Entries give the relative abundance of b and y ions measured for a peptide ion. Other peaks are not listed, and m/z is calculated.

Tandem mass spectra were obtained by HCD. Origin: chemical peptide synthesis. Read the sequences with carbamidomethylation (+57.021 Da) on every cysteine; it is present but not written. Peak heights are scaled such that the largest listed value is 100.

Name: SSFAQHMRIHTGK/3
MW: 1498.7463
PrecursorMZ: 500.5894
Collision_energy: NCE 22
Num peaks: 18
147.113 4 y1
175.071 20 b2
305.182 2 y3
322.140 3 b3
356.217 2 y6++
393.177 3 b4
421.737 4 y7++
473.222 3 b8++
490.266 10 y8++
529.764 1 b9++
554.296 15 y9++
589.814 45 y10++
598.293 3 b10++
648.817 3 b11++
658.294 2 b6
663.348 100 y11++
677.328 6 b12++
706.864 12 y12++

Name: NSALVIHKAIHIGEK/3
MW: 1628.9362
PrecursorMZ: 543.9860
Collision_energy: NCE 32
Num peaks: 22
147.113 23 y1
202.082 50 b2
273.119 24 b3
276.155 4 y2
292.164 3 y5++
333.177 31 y3
386.203 4 b4
446.261 24 y4
448.272 10 y8++
516.801 69 y9++
573.343 61 y10++
583.320 27 y5
622.877 68 y11++
679.419 88 y12++
696.404 18 y6
714.938 100 y13++
758.454 50 y14++
767.441 45 y7
895.536 46 y8
1032.595 33 y9
1145.679 11 y10
1244.747 3 y11

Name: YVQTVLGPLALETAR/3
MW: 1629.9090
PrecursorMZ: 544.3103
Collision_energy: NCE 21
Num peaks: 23
175.119 10 y1
263.139 24 b2
295.169 11 y5++
330.687 8 y6++
347.204 8 y3
391.198 16 b3
435.756 47 y8++
464.267 27 y9++
476.246 100 y4
492.245 14 b4
520.809 30 y10++
589.330 93 y5
591.314 28 b5
620.867 8 y12++
660.367 80 y6
684.896 13 y13++
704.398 22 b6
761.419 38 b7
773.452 11 y7
858.472 13 b8
927.526 10 y9
971.556 20 b9
1042.593 29 b10

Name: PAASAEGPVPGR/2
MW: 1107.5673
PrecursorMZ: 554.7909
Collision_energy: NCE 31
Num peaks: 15
169.097 100 b2
175.119 49 y1
240.134 77 b3
327.166 30 b4
329.193 57 y3
398.203 27 b5
506.265 16 y11++
525.314 34 y5
527.246 51 b6
582.336 90 y6
711.378 68 y7
782.416 58 y8
869.448 53 y9
940.485 80 y10
1011.522 50 y11

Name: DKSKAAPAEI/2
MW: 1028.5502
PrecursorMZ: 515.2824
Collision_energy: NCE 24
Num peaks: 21
132.102 17 y1
244.129 9 b2
261.145 7 y2
301.169 1 b6++
331.161 2 b3
332.182 1 y3
349.695 1 b7++
385.214 6 b8++
429.234 21 y4
449.735 100 b9++
457.769 12 y9++
459.256 4 b4
500.271 5 y5
530.293 4 b5
571.309 1 y6
601.330 19 b6
698.383 2 b7
699.404 2 y7
769.420 17 b8
786.436 17 y8
898.463 22 b9

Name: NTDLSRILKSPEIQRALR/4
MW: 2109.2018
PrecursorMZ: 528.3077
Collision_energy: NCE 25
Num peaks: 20
175.119 3 y1
216.098 24 b2
331.125 3 b3
378.746 9 y6++
399.907 3 y10+++
400.717 3 b7++
457.259 3 b8++
491.793 8 y8++
521.306 4 b9++
527.330 4 y13+++
535.309 21 y9++
556.341 10 y14+++
564.822 4 b10++
594.035 17 y15+++
599.357 12 y10++
632.378 100 y16+++
646.037 3 b17+++
655.899 3 y11++
666.060 21 y17+++
677.870 5 b12++

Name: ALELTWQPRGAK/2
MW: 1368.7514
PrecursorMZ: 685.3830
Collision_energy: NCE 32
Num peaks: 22
147.113 8 y1
185.128 100 b2
218.150 1 y2
275.171 4 y3
314.171 78 b3
421.735 7 y7++
427.255 11 b4
431.272 3 y4
472.259 14 y8++
528.325 92 y5
528.801 20 y9++
593.322 21 y10++
649.864 7 y11++
656.384 46 y6
714.382 9 b6
842.463 83 y7
943.511 93 y8
1056.595 40 y9
1095.595 1 b9
1185.637 30 y10
1223.653 2 b11
1298.722 1 y11

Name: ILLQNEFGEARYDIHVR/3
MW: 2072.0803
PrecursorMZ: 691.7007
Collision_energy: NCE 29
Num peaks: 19
175.119 8 y1
227.175 49 b2
274.187 1 y2
340.259 4 b3
411.246 1 y3
468.318 1 b4
479.764 1 y7++
515.283 8 y8++
524.330 13 y4
579.804 1 y9++
608.315 9 y10++
681.849 24 y11++
746.371 12 y12++
802.421 2 y6
803.392 59 y13++
867.421 63 y14++
900.457 1 b15++
923.963 100 y15++
980.505 18 y16++

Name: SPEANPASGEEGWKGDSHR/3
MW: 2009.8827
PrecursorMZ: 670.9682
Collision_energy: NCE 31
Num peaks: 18
175.119 11 y1
185.092 17 b2
314.135 18 b3
385.172 15 b4
399.210 8 y3
471.731 4 y8++
499.215 8 b5
536.252 6 y9++
571.258 15 y5
629.284 12 y11++
672.800 14 y12++
699.353 9 y6
708.319 8 y13++
756.845 100 y14++
813.866 31 y15++
849.385 24 y16++
913.906 14 y17++
942.454 10 y8